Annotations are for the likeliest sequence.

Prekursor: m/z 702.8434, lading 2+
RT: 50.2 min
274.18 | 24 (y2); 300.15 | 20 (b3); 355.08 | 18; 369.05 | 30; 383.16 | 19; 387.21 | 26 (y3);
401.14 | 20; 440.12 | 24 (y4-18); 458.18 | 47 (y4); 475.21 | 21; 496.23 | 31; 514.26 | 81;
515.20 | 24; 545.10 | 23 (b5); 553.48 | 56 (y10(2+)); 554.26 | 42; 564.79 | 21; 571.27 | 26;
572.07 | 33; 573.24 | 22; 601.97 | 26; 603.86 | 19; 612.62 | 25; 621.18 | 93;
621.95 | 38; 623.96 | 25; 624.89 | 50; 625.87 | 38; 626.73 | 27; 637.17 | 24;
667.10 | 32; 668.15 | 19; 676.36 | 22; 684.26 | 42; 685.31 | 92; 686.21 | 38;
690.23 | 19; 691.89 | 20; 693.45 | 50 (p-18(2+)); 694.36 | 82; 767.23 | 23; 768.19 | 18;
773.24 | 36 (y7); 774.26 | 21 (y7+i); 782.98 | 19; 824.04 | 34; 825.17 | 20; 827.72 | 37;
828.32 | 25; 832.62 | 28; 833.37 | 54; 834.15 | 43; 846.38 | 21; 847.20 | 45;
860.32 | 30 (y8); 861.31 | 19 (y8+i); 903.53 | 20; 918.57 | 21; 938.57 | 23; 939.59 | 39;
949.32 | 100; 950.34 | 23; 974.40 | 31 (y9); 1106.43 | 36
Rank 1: ALDMNSAEDAIVR, 99%
Formula: C57H97N17O22S
Mass error: +0.5 ppm
Matched intensity: 19%
Neutral mass: 1403.672 Da

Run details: The digesting enzyme was trypsin. Fragment ions were generated by CID. Fragment masses are of low resolution, good to about 0.5 m/z.